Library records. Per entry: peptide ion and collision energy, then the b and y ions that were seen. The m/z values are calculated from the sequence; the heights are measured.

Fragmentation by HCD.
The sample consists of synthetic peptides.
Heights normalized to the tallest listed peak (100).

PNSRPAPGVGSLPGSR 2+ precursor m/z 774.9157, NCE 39
175.119 38 y1
212.103 30 b2
262.151 4 y2
299.135 13 b3
389.204 4 b8^2
416.225 36 y4
438.738 2 b9^2
455.236 34 b4
463.756 8 y10^2
467.249 7 b10^2
499.275 1 y11^2
510.765 3 b11^2
529.309 5 y5
616.341 5 y6
623.326 7 b6
625.852 3 y13^2
669.368 9 y14^2
673.363 15 y7
726.389 2 y15^2
772.431 4 y8
777.400 6 b8
829.453 7 y9
876.469 2 b9
926.505 45 y10
933.490 4 b10
997.543 8 y11
1020.522 14 b11
1094.595 100 y12
1133.606 14 b12
1374.712 2 b15

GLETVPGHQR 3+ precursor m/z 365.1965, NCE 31
171.113 16 b2
175.119 14 y1
220.622 7 y3^2
297.659 80 y5^2
303.178 8 y2
347.193 8 y6^2
440.236 8 y3
497.258 22 y4
594.311 100 y5
693.379 7 y6

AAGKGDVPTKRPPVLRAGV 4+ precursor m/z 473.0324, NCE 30
118.086 1 y1
143.081 14 b2
175.108 1 y2
200.103 1 b3
246.145 1 y3
250.627 2 b6^2
258.169 1 y5^2
300.161 1 b7^2
328.198 2 b4
348.687 1 b8^2
356.229 1 y7^2
385.219 2 b5
398.587 2 y11^3
402.246 1 y4
404.756 3 y8^2
430.938 98 y12^3
463.961 35 y13^3
482.806 5 y9^2
500.246 44 b6
515.330 7 y5
521.311 14 y15^3
541.309 1 b11^2
546.854 22 y10^2
548.662 2 b16^3
564.009 10 y16^3
583.016 67 y17^3
591.348 1 b18^3
597.378 62 y11^2
599.315 22 b7
606.695 32 y18^3
614.398 1 y6
645.904 100 y12^2
695.438 11 y13^2
711.451 1 y7
752.952 3 y14^2
781.462 21 y15^2
808.504 5 y8